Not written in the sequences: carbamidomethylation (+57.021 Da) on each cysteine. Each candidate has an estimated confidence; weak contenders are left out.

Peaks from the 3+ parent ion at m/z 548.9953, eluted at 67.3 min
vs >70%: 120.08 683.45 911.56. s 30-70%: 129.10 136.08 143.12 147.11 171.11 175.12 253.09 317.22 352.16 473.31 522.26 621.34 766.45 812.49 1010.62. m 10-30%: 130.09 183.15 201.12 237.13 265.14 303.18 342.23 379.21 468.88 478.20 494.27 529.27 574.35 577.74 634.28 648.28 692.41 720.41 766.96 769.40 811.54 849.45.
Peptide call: IGLVDHVVEPIGVGIK
Confidence: very high, 99%
Modifications: none
Molecular formula: C76H129N19O21
Theoretical neutral mass: 1643.9610 Da
Mass error: +1.8 ppm
Matched intensity: 53%
Bonds covered: 10 of 15
Observed mass: 1643.964 Da
Residues whose order the peaks leave open: L3-D5, P10-I11, G12-V13, G14-I15
Fragment annotation: 129.10 = y1-H2O+, 130.09 = y1-NH3+, 143.12 = a2+, 147.11 = y1+, 171.11 = b2+, 237.13 = int(HV), 253.09 = int(DH), 317.22 = y3+, 342.23 = y7++, 352.16 = int(VDH), 473.31 = y5+, 574.35 = y11++, 683.45 = y7+, 766.45 = y15++, 812.49 = y8+, 911.56 = y9+, 1010.62 = y10+

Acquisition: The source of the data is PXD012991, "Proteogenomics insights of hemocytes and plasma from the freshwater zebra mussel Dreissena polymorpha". Organism(s): Dreissena polymorpha. The digesting enzyme was trypsin. Mass spectrometer used: Q Exactive.